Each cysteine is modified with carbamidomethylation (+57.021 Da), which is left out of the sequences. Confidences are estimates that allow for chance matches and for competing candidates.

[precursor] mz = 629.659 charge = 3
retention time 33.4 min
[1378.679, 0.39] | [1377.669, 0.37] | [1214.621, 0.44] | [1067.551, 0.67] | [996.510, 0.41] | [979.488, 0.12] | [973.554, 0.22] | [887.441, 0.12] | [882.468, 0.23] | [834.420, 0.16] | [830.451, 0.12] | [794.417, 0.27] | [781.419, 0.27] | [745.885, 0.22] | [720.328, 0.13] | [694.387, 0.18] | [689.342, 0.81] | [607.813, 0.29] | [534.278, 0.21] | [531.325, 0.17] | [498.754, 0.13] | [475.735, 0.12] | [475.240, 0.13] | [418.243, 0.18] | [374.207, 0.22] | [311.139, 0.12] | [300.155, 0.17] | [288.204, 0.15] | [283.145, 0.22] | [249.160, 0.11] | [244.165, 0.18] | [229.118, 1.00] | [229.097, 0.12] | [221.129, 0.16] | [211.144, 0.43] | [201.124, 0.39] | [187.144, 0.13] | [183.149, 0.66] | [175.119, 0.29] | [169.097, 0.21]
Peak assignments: y1 +R (175.119), y3 +KD (418.243), y4 +I (531.325), y5 +Y (694.387), y6 +S (781.419), y7 +T (882.468), y8 +N (996.510), y8++ (498.754), y9 +A (1067.551), y9++ (534.278), y10 +F (1214.621), y10++ (607.813), y11 +Y (1377.669), y11++ (689.342), y12++ +I (745.885), y13++ +P (794.417), y15++ +DA (887.441), b2 +ID (229.118), b3 +A (300.155), y8-NH3 (979.488), a2 (201.124), int AP (169.097), int PI-CO (183.149), int PI (211.144), int YF-CO (283.145), int YF (311.139), int PIY (374.207), y11 M+1 (1378.679)
Peptide: IDAPIYFANTSYIKDR
Confidence: 99%
Not ruled out: n/a
Theoretical neutral mass: 1885.9574 Da; Explained intensity: 84%; Bond coverage: 14 of 15; Order not shown by the fragments: K14-D15

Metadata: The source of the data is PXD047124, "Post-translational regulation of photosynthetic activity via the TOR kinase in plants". organism=Nicotiana benthamiana. The sample: material: leaf; treatment: biotin labelling; extract: streptavidin enrichment of biotinylated proteins. The protein sample was treated with trypsin for digestion. Which instrument and fragmentation? Q Exactive and HCD.